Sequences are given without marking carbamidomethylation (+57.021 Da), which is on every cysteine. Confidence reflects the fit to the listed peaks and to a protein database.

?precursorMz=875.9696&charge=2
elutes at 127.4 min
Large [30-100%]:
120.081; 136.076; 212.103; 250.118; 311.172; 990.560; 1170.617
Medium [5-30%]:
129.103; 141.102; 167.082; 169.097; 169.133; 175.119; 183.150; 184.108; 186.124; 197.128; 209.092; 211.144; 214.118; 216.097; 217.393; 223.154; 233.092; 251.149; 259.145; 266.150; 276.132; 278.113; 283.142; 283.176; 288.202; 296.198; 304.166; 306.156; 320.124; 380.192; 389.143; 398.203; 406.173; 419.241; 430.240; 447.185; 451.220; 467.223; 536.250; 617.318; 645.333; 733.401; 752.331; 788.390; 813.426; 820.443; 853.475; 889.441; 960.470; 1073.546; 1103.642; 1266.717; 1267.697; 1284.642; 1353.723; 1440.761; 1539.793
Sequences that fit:
- PNVSSYLLGSTASSIVR (0.99)
Chemical formula: C76H127N21O26 | Matched intensity: 41% | Backbone bonds with an ion: 7 of 16 | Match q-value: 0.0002 | Protein match: Universal stress protein (PMI1954, B4F0H2) | Residues: 119-135 | Organism: Proteus mirabilis
Annotation:
- 136.08: immonium Y
- 175.12: y1
- 184.11: a2
- 186.12: int(NV-CO)
- 212.10: b2
- 214.12: int(NV)
- 283.18: a3
- 311.17: b3
- 380.19: b4-H2O
- 398.20: b4
- 430.24: y9-H2O++
- 451.22: int(SSYL)
- 467.22: b5-H2O
- 990.56: y10
- 1103.64: y11
- 1266.72: y12
- 1440.76: y14

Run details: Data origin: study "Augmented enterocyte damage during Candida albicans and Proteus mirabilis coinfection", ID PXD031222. Species listed for the study: Candida albicans and Proteus mirabilis HI4320. Enzyme: trypsin. The instrument used was Q Exactive HF.